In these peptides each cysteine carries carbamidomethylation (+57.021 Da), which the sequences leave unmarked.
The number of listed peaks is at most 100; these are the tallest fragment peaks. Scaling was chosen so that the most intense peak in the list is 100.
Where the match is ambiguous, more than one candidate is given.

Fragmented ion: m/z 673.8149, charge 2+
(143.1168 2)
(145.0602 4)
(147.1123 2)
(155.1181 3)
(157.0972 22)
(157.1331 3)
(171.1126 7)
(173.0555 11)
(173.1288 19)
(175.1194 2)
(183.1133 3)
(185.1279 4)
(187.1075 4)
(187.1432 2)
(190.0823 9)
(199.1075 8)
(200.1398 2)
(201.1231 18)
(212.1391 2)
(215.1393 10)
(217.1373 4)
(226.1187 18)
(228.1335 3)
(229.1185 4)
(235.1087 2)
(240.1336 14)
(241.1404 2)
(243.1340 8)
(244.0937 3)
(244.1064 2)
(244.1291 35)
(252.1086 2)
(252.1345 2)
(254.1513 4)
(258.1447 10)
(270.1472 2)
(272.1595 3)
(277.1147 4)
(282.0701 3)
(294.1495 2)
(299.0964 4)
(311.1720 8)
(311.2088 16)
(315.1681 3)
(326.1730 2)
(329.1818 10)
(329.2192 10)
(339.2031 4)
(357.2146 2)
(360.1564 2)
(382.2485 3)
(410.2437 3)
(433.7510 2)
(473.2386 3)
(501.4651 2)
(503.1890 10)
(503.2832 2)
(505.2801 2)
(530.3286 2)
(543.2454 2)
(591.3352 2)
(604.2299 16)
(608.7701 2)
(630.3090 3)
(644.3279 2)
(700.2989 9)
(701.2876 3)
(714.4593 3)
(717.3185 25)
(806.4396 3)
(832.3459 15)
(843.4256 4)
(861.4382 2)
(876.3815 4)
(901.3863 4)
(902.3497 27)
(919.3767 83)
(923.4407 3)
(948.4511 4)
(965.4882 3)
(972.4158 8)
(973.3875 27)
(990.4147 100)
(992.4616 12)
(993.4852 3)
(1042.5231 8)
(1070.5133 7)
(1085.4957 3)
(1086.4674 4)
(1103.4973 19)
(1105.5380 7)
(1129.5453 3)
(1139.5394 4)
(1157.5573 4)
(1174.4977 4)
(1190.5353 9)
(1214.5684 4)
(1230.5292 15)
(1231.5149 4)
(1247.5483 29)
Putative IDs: unknown
Neutral mass: 1345.615 Da

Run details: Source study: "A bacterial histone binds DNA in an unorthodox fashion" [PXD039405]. The sample: organism: Bdellovibrio bacteriovorus; material: cells; extract: whole cell extract; method: Q Exactive, HCD, 120 min gradient. Protein digestion was performed with trypsin. Tandem mass spectra were obtained by HCD.